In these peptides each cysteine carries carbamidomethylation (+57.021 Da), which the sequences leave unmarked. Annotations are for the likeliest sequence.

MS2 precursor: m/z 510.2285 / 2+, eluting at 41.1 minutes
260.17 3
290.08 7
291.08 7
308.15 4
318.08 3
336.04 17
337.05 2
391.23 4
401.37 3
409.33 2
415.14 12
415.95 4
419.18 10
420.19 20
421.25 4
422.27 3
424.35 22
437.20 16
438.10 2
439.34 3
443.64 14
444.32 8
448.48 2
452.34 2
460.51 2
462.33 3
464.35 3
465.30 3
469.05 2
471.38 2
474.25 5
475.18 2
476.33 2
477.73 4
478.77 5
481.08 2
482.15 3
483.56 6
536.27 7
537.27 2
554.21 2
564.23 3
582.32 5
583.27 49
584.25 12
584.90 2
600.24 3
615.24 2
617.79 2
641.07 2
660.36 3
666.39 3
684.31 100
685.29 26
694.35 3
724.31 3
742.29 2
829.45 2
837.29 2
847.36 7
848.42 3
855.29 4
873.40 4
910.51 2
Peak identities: 260.17 = y2 +LK; 420.19 = y3 +C; 583.27 = y4 +Y; 684.31 = y5 +T; 847.36 = y6 +Y; 424.35 = y6^2; 336.04 = b3 +DGY; 437.20 = b4 +T; 600.24 = b5 +Y; 873.40 = b7 +CL; 666.39 = y5-H2O; 829.45 = y6-H2O; 415.14 = y6-H2O^2; 443.64 = y7-H2O^2; 318.08 = b3-H2O; 419.18 = b4-H2O; 742.29 = b6-H2O; 855.29 = b7-H2O; 308.15 = a3; 421.25 = y3 isotope; 438.10 = b4 isotope; 584.25 = y4 isotope; 685.29 = y5 isotope; 848.42 = y6 isotope
Proposed peptide: DGYTYCLK (almost certain)
Modifications: only the fixed ones
Precursor error: -0.5 ppm
Cleavages seen: 6 of 7
Organism: Trypanosoma cruzi
Observed mass: 1018.442 Da
Order taken from the database: D1-G2

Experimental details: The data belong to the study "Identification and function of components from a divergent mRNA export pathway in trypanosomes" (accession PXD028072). Derived from Trypanosoma cruzi Dm28c. Recorded for this sample: strain: Dm28c; genotype: wild type. Cleaved with trypsin. Run on LTQ Orbitrap XL ETD. The fragment scans are low resolution (about ±0.5 m/z).